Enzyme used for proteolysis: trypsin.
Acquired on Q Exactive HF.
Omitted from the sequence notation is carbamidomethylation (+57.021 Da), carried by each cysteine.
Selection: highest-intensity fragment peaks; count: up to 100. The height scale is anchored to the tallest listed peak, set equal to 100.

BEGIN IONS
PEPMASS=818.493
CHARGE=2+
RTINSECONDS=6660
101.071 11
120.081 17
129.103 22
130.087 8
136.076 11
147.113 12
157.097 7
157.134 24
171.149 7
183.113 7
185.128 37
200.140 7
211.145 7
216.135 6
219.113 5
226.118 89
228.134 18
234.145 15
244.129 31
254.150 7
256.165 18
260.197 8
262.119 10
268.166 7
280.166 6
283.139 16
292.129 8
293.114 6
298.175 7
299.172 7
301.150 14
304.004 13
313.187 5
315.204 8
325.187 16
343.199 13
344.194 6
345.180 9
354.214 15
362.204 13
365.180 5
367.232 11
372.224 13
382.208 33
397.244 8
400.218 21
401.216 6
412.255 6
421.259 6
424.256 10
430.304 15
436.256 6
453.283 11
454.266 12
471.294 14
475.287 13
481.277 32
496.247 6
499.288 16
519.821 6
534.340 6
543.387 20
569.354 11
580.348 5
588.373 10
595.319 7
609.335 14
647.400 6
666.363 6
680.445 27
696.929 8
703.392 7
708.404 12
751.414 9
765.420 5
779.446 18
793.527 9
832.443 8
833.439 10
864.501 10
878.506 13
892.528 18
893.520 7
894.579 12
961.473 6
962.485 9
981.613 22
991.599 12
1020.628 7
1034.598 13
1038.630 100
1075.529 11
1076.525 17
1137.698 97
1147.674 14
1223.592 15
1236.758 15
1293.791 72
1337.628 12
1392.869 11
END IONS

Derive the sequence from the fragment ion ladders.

Precursor m/z 818.493 at 2+ works out to 1634.971 Da neutral mass.

y ions read from the C-terminal end; the starting point is water plus a proton (19.018):
y1 147.113: +128.095 = K
y2 260.197: +113.084 = L/I
y4 430.304: +170.107 = a gap, perhaps A + V, or G + L/I
y5 543.387: +113.083 = L/I
y6 680.445: +137.058 = H
y7 793.527: +113.082 = L/I
y8 894.579: +101.052 = T
y9 981.613: +87.034 = S
y10 1038.630: +57.017 = G
y11 1137.698: +99.068 = V
y12 1236.758: +99.060 = V
y13 1293.791: +57.033 = G
y14 1392.869: +99.078 = V
Between the last y ion and the whole peptide (MH+): 243.11 = a gap, perhaps D + K, or G + W

The b ions, taken from the N-terminus, build up from a proton (1.007):
b? 244.129: +243.122 = a gap, perhaps D + K, or R + S
b? 343.199: +99.070 = V
b? 400.218: +57.019 = G
b? 499.288: +99.070 = V

That gives <243.122>VGVVGSTLHL<170.107>LK; these steps do not settle the rest. Each L may be isoleucine.

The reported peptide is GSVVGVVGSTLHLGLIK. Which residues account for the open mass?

Gap 243.122 -> GSV (243.122)
Gap 170.107 -> GL (170.106)
Total: 1634.972 Da calculated, 1634.971 Da from the precursor.

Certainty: 99%
What each peak is: 129.103: y1-H2O, 130.087: y1-NH3, 147.113: y1, 157.097: int(VG), 216.135: a3, 226.118: b3-H2O, 244.129: b3, 256.165: int(VVG), 260.197: y2, 313.187: int(GVVG), 315.204: a4, 325.187: b4-H2O, 343.199: b4, 345.180: int(VGST), 372.224: a5, 382.208: b5-H2O, 400.218: b5, 421.259: int(LHLG), 430.304: y4, 471.294: a6, 481.277: b6-H2O, 499.288: b6, 519.821: y10 2+, 543.387: y5, 569.354: y11 2+, 580.348: b7-H2O, 647.400: y13 2+, 680.445: y6, 696.929: y14 2+, 793.527: y7, 894.579: y8, 981.613: y9, 1020.628: y10-H2O, 1038.630: y10, 1137.698: y11, 1236.758: y12, 1293.791: y13, 1392.869: y14
Apparently also in the isolation window: LALNFNEEDLLQSK, 2+, precursor 817.43. Ions: 185.128: b2, 234.145: y2, 362.204: y3, 412.255: b4, 475.287: y4, 588.373: y5, 832.443: y7, 1075.529: y9